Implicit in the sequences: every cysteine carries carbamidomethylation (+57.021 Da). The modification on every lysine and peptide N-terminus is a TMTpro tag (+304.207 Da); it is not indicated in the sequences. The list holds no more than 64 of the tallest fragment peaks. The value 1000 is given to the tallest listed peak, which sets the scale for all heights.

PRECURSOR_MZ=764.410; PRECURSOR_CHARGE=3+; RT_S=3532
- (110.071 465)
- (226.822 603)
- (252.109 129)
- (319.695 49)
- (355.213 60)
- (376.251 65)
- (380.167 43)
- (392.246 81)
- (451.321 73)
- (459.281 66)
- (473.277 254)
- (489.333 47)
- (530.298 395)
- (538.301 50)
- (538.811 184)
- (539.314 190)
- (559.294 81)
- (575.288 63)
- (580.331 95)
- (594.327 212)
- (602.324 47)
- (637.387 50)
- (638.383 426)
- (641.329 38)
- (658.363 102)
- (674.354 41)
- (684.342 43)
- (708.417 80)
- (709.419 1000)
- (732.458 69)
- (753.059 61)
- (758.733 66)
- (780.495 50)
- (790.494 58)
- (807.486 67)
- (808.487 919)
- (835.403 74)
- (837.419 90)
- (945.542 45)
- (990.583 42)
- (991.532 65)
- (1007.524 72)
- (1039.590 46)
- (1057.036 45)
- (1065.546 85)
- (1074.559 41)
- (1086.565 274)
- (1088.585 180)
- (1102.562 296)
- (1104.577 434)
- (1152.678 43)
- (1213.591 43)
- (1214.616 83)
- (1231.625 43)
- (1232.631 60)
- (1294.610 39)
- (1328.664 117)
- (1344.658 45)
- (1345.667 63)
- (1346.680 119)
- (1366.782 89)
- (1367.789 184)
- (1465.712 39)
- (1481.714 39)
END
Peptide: SFVAVHNQP(+15.99)GLYVGQQAR (less likely)
Matched peaks: immonium H = 110.071 | int HN = 252.109 | int HNQ = 380.167 | b1 = 392.246 | b6^2 = 473.277 | b7^2 = 530.298 | b2 = 539.314 | y5 = 559.294 | b8^2 = 594.327 | b3 = 638.383 | y6-NH3 = 641.329 | y6 = 658.363 | b4 = 709.419 | precursor-NH3^3 = 758.733 | a5 = 780.495 | b5 = 808.487 | b6 = 945.542 | y9 = 991.532 | y10 = 1104.577 | y11 = 1232.631 | y12 = 1346.680

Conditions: The proteins were cleaved with trypsin. Note that the instrument was Orbitrap Fusion Lumos.